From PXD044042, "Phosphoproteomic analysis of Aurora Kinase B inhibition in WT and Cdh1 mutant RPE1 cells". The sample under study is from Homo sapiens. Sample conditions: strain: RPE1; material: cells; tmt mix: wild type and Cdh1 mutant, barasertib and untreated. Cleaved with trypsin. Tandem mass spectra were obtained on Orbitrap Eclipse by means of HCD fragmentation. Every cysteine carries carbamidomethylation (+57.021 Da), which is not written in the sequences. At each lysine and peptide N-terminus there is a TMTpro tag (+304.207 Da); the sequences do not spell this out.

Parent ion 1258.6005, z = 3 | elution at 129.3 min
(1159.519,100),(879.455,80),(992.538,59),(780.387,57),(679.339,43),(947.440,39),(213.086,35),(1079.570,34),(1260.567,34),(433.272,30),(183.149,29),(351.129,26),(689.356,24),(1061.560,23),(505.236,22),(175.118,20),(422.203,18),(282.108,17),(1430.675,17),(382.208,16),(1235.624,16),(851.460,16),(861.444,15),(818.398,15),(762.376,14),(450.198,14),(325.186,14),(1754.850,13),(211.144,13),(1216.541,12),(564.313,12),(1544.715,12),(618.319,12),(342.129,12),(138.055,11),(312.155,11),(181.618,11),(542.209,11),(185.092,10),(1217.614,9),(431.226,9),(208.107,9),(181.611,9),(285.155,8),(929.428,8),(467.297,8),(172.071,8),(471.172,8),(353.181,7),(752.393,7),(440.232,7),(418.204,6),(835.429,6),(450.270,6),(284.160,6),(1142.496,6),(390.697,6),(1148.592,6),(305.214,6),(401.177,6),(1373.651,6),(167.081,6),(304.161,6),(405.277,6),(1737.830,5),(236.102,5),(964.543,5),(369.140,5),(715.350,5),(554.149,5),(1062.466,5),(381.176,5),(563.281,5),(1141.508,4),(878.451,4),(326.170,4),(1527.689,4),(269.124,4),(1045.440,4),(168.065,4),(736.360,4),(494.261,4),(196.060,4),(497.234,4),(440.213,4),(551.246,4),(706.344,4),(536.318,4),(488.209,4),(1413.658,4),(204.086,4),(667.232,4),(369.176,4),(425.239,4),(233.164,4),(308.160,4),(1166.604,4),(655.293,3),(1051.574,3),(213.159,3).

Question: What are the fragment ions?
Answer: internal-NG at 172.071 | y1 at 175.118 | internal-PI-28 at 183.149 | internal-PD-28 at 185.092 | internal-PI at 211.144 | internal-PD at 213.086 | internal-VL at 213.159 | internal-ING at 285.155 | y2 at 304.161 | tag ion at 305.214 | internal-PDV at 312.155 | internal-PIN at 325.186 | internal-DPI at 326.170 | internal-PDE at 342.129 | internal-PING at 382.208 | y3-17 at 401.177 | a1 at 405.277 | y3 at 418.204 | internal-PDVL at 425.239 | b1 at 433.272 | internal-DPIN at 440.213 | internal-PDEE at 471.172 | y4-17 at 488.209 | y4 at 505.236 | a2 at 536.318 | internal-PDEEA at 542.209 | b2 at 564.313 | y5 at 618.319 | internal-PDEEAL at 655.293 | b3 at 679.339 | y6 at 689.356 | a4 at 752.393 | b4-18 at 762.376 | b4 at 780.387 | y7 at 818.398 | a5 at 851.460 | b5-18 at 861.444 | b5 at 879.455 | y8-18 at 929.428 | y8 at 947.440 | a6 at 964.543 | b6 at 992.538 | y9-17 at 1045.440 | a7 at 1051.574 | b7-18 at 1061.560 | y9 at 1062.466 | b7 at 1079.570 | y10-18 at 1141.508 | y10-17 at 1142.496 | b8-18 at 1148.592 | y10 at 1159.519 | b8 at 1166.604 | b9-98 at 1235.624 | y11 at 1260.567 | y12 at 1373.651 | y13-17 at 1413.658 | y14 at 1544.715 | y16-17 at 1737.830 | y16 at 1754.850

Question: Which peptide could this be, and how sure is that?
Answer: QMDTVLSSS[+79.9663]PDVLFDPINGLTPDEEALSNER (probable, 95%)

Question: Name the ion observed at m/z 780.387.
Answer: The ion b4 accounts for m/z 780.387: the first 4 residues (QMDT), charge 1+.